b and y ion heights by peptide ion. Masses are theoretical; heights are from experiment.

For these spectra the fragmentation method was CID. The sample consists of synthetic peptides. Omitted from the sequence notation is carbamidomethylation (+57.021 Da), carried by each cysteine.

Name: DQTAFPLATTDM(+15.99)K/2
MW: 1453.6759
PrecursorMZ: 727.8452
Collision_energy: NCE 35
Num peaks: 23
244.093 5 b2
294.148 2 y2
345.140 4 b3
398.199 16 y7^2+
409.175 1 y3
416.178 7 b4
510.223 7 y4
520.260 2 y9^2+
563.246 25 b5
606.302 4 y11^2+
611.271 11 y5
670.332 1 y12^2+
682.308 9 y6
773.383 3 b7
795.392 2 y7
844.420 6 b8
892.444 100 y8
945.468 4 b9
1039.513 44 y9
1046.515 1 b10
1110.550 12 y10
1161.542 1 b11
1211.598 11 y11

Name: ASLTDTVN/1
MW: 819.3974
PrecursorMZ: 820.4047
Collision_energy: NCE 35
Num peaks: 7
373.208 3 b4
448.204 4 y4
488.235 9 b5
549.251 7 y5
589.283 20 b6
662.336 5 y6
688.351 100 b7

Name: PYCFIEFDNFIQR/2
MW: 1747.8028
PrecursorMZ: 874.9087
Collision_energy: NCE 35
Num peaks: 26
261.123 4 b2
303.178 8 y2
416.262 13 y3
421.154 30 b3
470.238 3 y7^2+
563.330 13 y4
568.222 29 b4
591.301 3 y9^2+
664.835 3 y10^2+
677.373 33 y5
681.307 38 b5
744.851 19 y11^2+
792.400 44 y6
810.349 45 b6
826.382 8 y12^2+
939.468 63 y7
957.417 17 b7
1068.511 100 y8
1072.444 21 b8
1181.595 45 y9
1186.487 8 b9
1328.663 25 y10
1333.556 10 b10
1446.640 6 b11
1488.694 17 y11
1574.698 7 b12

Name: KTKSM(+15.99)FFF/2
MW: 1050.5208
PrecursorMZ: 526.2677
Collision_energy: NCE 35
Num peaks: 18
166.086 8 y1
230.150 7 b2
296.660 2 b5^2+
313.155 20 y2
358.245 7 b3
370.194 6 b6^2+
411.696 43 y6^2+
443.728 95 b7^2+
445.277 5 b4
460.223 100 y3
462.220 8 y7^2+
592.312 11 b5
607.258 2 y4
694.291 7 y5
739.381 22 b6
822.385 14 y6
886.449 18 b7
923.433 30 y7

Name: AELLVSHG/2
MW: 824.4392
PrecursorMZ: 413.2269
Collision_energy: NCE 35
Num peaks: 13
201.087 52 b2
213.098 4 y2
300.130 27 y3
313.187 9 y6^2+
314.171 41 b3
375.711 19 b7^2+
377.708 3 y7^2+
399.199 65 y4
427.255 27 b4
512.283 52 y5
526.324 20 b5
613.356 3 b6
625.367 100 y6

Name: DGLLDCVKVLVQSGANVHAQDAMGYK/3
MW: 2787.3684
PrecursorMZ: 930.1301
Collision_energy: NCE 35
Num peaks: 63
285.141 2 y5^2+
286.140 10 b3
310.176 2 y2
342.655 2 y6^2+
367.198 15 y3
399.224 10 b4
451.226 5 b8^2+
498.238 12 y4
500.760 5 b9^2+
510.732 39 y9^2+
514.251 10 b5
557.302 10 b10^2+
560.266 7 y10^2+
569.275 54 y5
617.288 22 y11^2+
652.806 5 y12^2+
674.281 7 b6
681.317 12 y13^2+
684.302 22 y6
714.382 7 b13^2+
724.833 24 y14^2+
742.893 7 b14^2+
773.350 34 b7
778.411 12 b15^2+
788.862 12 y15^2+
812.361 37 y7
835.433 73 b16^2+
838.396 12 y16^2+
883.398 83 y8
884.967 66 b17^2+
894.939 59 y17^2+
901.445 22 b8
944.473 29 y18^2+
953.496 41 b18^2+
989.015 29 b19^2+
1000.513 37 b9
1008.520 71 y19^2+
1020.457 100 y9
1053.044 20 b20^2+
1058.054 15 y20^2+
1110.557 71 b21^2+
1113.597 37 b10
1119.525 27 y10
1138.070 56 y21^2+
1146.076 24 b22^2+
1195.583 68 y22^2+
1211.596 17 b23^2+
1212.666 34 b11
1233.568 29 y11
1240.107 29 b24^2+
1252.125 15 y23^2+
1304.605 10 y12
1308.667 10 y24^2+
1321.639 22 b25^2+
1340.724 17 b12
1361.627 12 y13
1427.756 7 b13
1448.659 22 y14
1484.778 5 b14
1555.815 5 b15
1576.717 7 y15
1669.858 7 b16
1768.926 7 b17

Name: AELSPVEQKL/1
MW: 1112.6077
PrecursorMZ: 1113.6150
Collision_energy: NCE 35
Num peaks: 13
388.255 5 y3
401.203 3 b4
498.256 2 b5
517.298 8 y4
597.324 6 b6
616.366 2 y5
713.419 100 y6
726.367 24 b7
800.451 28 y7
854.425 41 b8
913.535 51 y8
982.520 34 b9
1042.578 2 y9

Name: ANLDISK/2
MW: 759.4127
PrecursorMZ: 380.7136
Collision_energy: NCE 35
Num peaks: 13
147.113 9 y1
186.087 40 b2
234.145 17 y2
288.174 5 y5^2+
299.171 12 b3
345.195 4 y6^2+
347.229 19 y3
414.198 4 b4
462.256 33 y4
527.282 5 b5
575.340 100 y5
614.314 5 b6
689.383 7 y6

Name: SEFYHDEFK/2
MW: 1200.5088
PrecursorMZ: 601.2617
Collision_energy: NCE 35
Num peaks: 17
217.082 16 b2
294.181 38 y2
338.158 6 y5^2+
364.150 16 b3
419.690 4 y6^2+
423.224 8 y3
493.224 100 y7^2+
527.214 2 b4
538.251 22 y4
557.746 7 y8^2+
664.273 11 b5
675.310 53 y5
779.299 21 b6
838.373 51 y6
908.342 65 b7
985.441 50 y7
1055.411 18 b8

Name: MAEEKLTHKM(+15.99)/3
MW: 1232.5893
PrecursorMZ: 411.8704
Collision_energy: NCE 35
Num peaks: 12
166.053 1 y1
203.085 5 b2
323.173 2 y5^2+
387.221 3 y6^2+
402.202 1 b7^2+
431.207 2 y3
451.742 5 y7^2+
461.170 1 b4
516.263 39 y8^2+
532.255 2 y4
534.779 4 b9^2+
551.782 100 y9^2+

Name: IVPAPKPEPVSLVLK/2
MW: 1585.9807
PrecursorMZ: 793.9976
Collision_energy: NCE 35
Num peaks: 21
260.197 1 y2
359.265 1 y3
381.250 1 b4
491.303 3 y9^2+
558.327 3 b11^2+
559.381 1 y5
603.876 12 y11^2+
614.869 2 b12^2+
639.395 2 y12^2+
664.403 2 b13^2+
687.921 100 y13^2+
737.456 5 y14^2+
755.503 3 y7
832.493 1 b8
981.598 20 y9
1115.646 3 b11
1206.746 12 y11
1228.730 3 b12
1327.798 3 b13
1374.836 4 y13
1440.882 2 b14

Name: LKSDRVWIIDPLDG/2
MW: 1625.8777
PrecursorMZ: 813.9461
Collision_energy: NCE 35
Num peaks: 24
304.150 1 y3
401.203 41 y4
444.245 2 b4
499.793 1 b8^2+
516.230 21 y5
556.335 3 b9^2+
600.346 3 b5
613.848 7 b10^2+
629.314 5 y6
649.841 2 y11^2+
662.375 12 b11^2+
699.415 8 b6
718.917 20 b12^2+
742.398 10 y7
757.404 4 y13^2+
776.430 69 b13^2+
885.494 17 b7
928.477 4 y8
998.578 26 b8
1027.546 1 y9
1111.662 66 b9
1183.647 4 y10
1226.689 100 b10
1385.706 6 y12

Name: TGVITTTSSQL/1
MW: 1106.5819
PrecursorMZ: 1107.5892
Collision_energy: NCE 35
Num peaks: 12
371.229 1 b4
472.277 5 b5
535.272 7 y5
573.324 8 b6
636.320 14 y6
674.372 14 b7
737.368 25 y7
761.404 15 b8
848.436 17 b9
850.452 12 y8
949.520 3 y9
976.495 100 b10

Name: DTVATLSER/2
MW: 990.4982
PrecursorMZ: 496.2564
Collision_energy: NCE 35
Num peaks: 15
175.119 3 y1
217.082 16 b2
304.162 12 y2
316.150 22 b3
387.187 31 b4
388.219 22 y7^2+
391.194 46 y3
438.743 1 y8^2+
504.278 34 y4
601.319 16 b6
605.325 66 y5
676.362 100 y6
688.351 7 b7
775.431 36 y7
817.394 2 b8